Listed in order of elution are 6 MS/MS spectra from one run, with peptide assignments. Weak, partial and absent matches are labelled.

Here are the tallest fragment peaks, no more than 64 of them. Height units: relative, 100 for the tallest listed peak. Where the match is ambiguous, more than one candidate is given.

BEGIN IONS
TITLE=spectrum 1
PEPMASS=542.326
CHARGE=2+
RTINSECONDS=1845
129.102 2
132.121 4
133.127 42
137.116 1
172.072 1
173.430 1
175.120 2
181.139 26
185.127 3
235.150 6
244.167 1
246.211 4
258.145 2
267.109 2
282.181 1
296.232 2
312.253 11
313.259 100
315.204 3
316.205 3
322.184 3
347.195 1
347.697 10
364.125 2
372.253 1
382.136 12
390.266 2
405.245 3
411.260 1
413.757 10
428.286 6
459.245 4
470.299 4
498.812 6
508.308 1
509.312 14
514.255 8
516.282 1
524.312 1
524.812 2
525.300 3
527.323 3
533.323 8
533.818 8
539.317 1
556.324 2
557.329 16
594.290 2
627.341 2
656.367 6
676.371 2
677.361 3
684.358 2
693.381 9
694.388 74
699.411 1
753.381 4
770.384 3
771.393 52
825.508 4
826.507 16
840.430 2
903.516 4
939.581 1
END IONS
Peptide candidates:
1) SGLK(+4)HEDK(+4)R(+6) 0.99
Molecular formula: C38[13C]6H68[2H]8N16O15; Calculated mass: 1082.6379 Da; Bond coverage: 8 of 8; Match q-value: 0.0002; From protein: SERPINE1 mRNA-binding protein 1 (SERBP1, Q8NC51); Location: 208-216
Assigned peaks: y1 +R(+6) 181.139, y2 +K(+4) 313.259, y3 +D 428.286, y4 +E 557.329, y5 +H 694.388, y5 2+ 347.697, y6 +K(+4) 826.507, y6 2+ 413.757, y7 2+ +L 470.299, y8 2+ +G 498.812, b3 +SGL 258.145, b4 +K(+4) 390.266, b5 +H 527.323, b6 +E 656.367, b7 +D 771.393, b8 +K(+4) 903.516, y2-NH3 296.232, y3-NH3 411.260, y4-H2O 539.317, y5-H2O 676.371, y5-NH3 677.361, y6-NH3 2+ 405.245, b4-H2O 372.253, b5-H2O 509.312, b7-H2O 753.381, prec-H2O 2+ 533.323, prec-NH3 2+ 533.818, internal LK(+4) 246.211, internal HE 267.109, internal HED-H2O 364.125, internal HED 382.136, internal K(+4)HED 514.255

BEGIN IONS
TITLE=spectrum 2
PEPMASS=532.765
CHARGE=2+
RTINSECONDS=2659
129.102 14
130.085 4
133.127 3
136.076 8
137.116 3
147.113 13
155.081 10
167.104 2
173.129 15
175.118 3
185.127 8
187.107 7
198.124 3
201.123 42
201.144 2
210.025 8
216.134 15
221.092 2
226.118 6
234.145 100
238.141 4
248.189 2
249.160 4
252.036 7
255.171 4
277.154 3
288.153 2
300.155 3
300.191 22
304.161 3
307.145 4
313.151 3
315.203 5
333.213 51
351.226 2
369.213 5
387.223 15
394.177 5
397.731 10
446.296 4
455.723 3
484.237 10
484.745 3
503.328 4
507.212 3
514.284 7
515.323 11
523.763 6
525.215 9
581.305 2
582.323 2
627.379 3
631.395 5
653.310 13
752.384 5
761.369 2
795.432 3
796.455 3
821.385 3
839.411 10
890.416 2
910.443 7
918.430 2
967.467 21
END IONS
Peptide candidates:
1) PGASVKMSC(cam)K 0.99
Molecular formula: C43H77N13O14S2; Calculated mass: 1063.5154 Da; Bond coverage: 9 of 9; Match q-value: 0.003
Assigned peaks: y1 +K 147.113, y2 +C(cam) 307.145, y3 +S 394.177, y4 +M 525.215, y5 +K 653.310, y6 +V 752.384, y7 +S 839.411, y8 +A 910.443, y8 2+ 455.723, y9 +G 967.467, y9 2+ 484.237, b2 +PG 155.081, b3 +A 226.118, b4 +S 313.151, y1-H2O 129.102, y1-NH3 130.085, y4-H2O 507.212, a3 198.124, prec-H2O 2+ 523.763, internal SVK 315.203

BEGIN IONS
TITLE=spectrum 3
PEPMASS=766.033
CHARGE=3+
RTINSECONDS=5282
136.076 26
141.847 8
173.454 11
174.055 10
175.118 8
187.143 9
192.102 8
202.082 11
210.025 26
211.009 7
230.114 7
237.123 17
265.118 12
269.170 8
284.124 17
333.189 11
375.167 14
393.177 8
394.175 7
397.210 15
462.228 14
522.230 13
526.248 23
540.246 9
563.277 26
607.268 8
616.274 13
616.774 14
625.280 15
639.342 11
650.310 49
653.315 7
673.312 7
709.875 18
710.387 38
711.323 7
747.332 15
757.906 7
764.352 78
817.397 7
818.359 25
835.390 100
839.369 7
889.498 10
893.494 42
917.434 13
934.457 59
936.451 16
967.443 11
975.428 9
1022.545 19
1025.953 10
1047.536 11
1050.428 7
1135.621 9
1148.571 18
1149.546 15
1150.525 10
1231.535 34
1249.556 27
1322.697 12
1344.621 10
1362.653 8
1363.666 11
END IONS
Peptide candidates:
1) YTQVW(diox)SHDVTIVANSTEASR 0.85
Molecular formula: C98H150N28O36; Calculated mass: 2295.0768 Da; Bond coverage: 12 of 19; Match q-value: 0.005
Assigned peaks: y1 +R 175.118, y3 +AS 333.189, y4 +E 462.228, y5 +T 563.277, y6 +S 650.310, y7 +N 764.352, y8 +A 835.390, y9 +V 934.457, y10 +I 1047.536, y11 +T 1148.571, b2 +YT 265.118, b3 +Q 393.177, b10 1249.556, b10 2+ 625.280, b11 +I 1362.653, y7-NH3 747.332, y8-NH3 818.359, y9-NH3 917.434, b3-H2O 375.167, b10-H2O 1231.535, b10-H2O 2+ 616.274, b10-NH3 2+ 616.774, b11-H2O 1344.621, b11-NH3 2+ 673.312, a2 237.123, internal NS 202.082, internal TQ 230.114, immonium Y 136.076, b11 M+1 1363.666

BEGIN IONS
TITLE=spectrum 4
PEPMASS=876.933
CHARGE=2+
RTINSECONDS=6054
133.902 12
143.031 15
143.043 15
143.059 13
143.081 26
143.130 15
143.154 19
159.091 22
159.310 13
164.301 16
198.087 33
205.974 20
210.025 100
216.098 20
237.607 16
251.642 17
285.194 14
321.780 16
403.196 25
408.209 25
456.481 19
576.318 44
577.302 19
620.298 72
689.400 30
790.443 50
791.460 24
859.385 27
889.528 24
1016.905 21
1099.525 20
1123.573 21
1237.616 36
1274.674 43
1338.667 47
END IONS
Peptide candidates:
1) GSAAQTNSM(ox)VTLGC(cam)LVK 0.99
Molecular formula: C71H125N21O26S2; Calculated mass: 1751.8546 Da; Bond coverage: 8 of 16; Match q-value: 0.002
Assigned peaks: y5 576.318, y6 +L 689.400, y7 +T 790.443, y8 +V 889.528, y10 +SM(ox) 1123.573, y11 +N 1237.616, y12 +T 1338.667, b3 +GSA 216.098, y12-CH4SO 1274.674, b3-H2O 198.087

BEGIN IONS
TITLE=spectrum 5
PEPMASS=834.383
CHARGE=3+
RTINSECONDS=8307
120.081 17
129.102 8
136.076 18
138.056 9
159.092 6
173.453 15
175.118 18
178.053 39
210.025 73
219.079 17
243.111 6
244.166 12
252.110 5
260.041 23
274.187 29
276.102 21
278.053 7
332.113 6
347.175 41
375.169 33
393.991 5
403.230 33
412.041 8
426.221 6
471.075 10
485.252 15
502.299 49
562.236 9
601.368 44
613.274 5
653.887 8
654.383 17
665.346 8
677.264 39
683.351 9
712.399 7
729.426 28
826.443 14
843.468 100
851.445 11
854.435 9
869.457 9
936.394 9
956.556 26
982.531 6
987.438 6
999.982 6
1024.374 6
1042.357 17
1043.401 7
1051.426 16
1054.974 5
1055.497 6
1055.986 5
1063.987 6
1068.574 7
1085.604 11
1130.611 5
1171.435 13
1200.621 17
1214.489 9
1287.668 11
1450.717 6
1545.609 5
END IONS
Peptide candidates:
1) AM(ox)GVPMM(diox)GLDYSDEINQVVEVR 0.45
2) AM(ox)GVPM(diox)MGLDYSDEINQVVEVR 0.40
Assigned peaks under the best match: y1 +R 175.118, y2 +V 274.187, y3 +E 403.230, y4 +V 502.299, y5 +V 601.368, y6 +Q 729.426, y7 +N 843.468, y8 +I 956.556, y9 +E 1085.604, y10 +D 1200.621, y11 +S 1287.668, y12 +Y 1450.717, y18 2+ 1063.987, b2 +AM(ox) 219.079, b3 +G 276.102, b4 +V 375.169, b9 936.394, b10 +D 1051.426, b11 +Y 1214.489, b14 +SDE 1545.609, y6-NH3 712.399, y7-NH3 826.443, y9-NH3 1068.574, y18-H2O 2+ 1054.974, a4 347.175, internal NQ 243.111, internal PMM(diox)GL 562.236, internal PMM(diox)GLD 677.264, immonium Y 136.076

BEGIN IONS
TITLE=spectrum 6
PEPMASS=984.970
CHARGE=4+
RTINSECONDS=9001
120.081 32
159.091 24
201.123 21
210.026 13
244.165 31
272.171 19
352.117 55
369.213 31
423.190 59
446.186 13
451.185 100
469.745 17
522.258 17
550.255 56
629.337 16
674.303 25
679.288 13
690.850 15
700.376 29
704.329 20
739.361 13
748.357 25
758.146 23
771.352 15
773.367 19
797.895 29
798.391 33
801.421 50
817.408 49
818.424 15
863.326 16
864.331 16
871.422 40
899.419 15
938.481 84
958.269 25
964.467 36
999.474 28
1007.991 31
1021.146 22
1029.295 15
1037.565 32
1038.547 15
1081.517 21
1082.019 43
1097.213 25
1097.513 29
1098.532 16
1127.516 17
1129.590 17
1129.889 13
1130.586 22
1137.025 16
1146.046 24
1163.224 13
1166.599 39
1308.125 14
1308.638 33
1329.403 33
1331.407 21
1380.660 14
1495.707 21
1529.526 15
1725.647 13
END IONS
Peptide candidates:
1) VTC(triox)VVVDISKDDPEVQFSWFVDDVEVHTAQTQPR 0.90
Molecular formula: C172H262N44O60S; Calculated mass: 3935.8524 Da; Bond coverage: 19 of 33
Assigned peaks: y2 +PR 272.171, y5 +QTQ 629.337, y6 +A 700.376, y7 +T 801.421, y8 +H 938.481, y8 2+ 469.745, y9 +V 1037.565, y10 +E 1166.599, y12 2+ +DV 690.850, y13 +D 1495.707, y13 2+ 748.357, y14 2+ +V 797.895, y15 2+ +F 871.422, y17 2+ +SW 1007.991, y18 2+ +F 1081.517, y22 2+ 1308.125, y29 3+ 1129.889, b2 +VT 201.123, b3 +C(triox) 352.117, b4 +V 451.185, b5 +V 550.255, b9 964.467, b19 2+ 1098.532, y13-H2O 2+ 739.361, y17-NH3 2+ 999.474, y19-NH3 2+ 1137.025, a4 423.190, a5 522.258, internal SKDD 446.186, immonium F 120.081, immonium W 159.091, y14 2+ M+1 798.391, y18 2+ M+1 1082.019

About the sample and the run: Digestion: trypsin. Which instrument and fragmentation? Orbitrap Fusion and HCD.